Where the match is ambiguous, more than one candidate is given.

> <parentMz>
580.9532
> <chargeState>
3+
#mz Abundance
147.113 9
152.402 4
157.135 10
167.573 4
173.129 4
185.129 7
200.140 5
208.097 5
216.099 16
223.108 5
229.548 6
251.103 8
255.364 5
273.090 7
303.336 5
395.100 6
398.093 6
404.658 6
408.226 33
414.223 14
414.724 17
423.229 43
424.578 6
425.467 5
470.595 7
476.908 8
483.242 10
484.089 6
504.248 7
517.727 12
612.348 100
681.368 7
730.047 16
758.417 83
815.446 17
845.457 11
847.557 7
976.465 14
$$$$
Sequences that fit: {"ALKSESAASSTM(ox)REEK": 0.90}
Backbone bonds with an ion: 4 of 15 | Residues whose order the peaks leave open: A1-L2, K3-A8, S10-E15
Fragment matches:
- y1+, 147.113
- a2+, 157.135
- b2+, 185.129
- b9-H2O++, 414.223
- b9++, 423.229
- b8+, 758.417

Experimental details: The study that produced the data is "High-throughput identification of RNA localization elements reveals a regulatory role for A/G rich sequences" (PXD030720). Organism(s): Mus musculus. The sample: material: RNA pull-down eluate from differentiated neuronal cell lysate; extract: desthiobiotinylated RNA affinity purification. Enzymatic digestion was performed using trypsin. Spectrometer: Q Exactive HF. Peaks come from MaxQuant's processed lists, in which most multiply charged fragments are given as 1+.